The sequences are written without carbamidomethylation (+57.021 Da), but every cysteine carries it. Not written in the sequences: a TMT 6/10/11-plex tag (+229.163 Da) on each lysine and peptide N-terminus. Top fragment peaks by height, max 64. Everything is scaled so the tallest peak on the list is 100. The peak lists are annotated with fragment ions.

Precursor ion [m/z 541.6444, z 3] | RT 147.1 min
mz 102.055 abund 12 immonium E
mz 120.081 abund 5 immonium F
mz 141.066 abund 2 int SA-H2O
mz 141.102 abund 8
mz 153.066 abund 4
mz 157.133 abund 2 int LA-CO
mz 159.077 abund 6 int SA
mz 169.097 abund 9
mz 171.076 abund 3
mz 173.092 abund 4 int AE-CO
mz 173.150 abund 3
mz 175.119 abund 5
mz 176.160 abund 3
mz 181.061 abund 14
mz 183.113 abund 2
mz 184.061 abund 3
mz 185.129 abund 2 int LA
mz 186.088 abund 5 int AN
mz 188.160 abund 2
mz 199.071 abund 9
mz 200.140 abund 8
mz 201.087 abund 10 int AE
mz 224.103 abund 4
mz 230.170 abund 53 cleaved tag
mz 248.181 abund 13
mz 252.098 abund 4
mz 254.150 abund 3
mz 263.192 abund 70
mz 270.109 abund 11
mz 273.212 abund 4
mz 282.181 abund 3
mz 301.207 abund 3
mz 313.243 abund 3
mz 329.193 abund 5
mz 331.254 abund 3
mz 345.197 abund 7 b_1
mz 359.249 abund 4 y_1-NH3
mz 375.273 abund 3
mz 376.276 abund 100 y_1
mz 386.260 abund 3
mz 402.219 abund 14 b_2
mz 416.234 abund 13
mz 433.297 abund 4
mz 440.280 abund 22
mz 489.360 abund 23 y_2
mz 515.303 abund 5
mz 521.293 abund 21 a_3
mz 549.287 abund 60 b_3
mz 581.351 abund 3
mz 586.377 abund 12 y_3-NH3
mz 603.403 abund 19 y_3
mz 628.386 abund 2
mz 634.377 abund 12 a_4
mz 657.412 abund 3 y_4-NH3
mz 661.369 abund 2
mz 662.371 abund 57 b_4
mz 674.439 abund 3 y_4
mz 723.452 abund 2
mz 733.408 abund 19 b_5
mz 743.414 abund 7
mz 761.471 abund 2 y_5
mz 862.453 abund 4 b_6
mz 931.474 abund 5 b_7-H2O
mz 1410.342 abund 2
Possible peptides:
* DGFLAESANIK (prob. 99%)
PTMs: only the fixed ones
Molecular formula: C67[13C]8H121N15[15N]2O22
Theoretical neutral mass: 1621.9081 Da
Error: +2.0 ppm
Matched intensity: 63%
Bonds covered: 10 of 10
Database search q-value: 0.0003
Protein: Nodulation protein E (EMIHUDRAFT_461962, R1D916)
Protein positions: 386-396
Species: Emiliania huxleyi
Precursor neutral mass: 1621.911 Da

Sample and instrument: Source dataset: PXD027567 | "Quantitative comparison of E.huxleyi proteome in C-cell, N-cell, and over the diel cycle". Material from Emiliania huxleyi was analysed. The protease here was trypsin. The peptide ions were fragmented by HCD; the mass spectrometer was Q Exactive HF.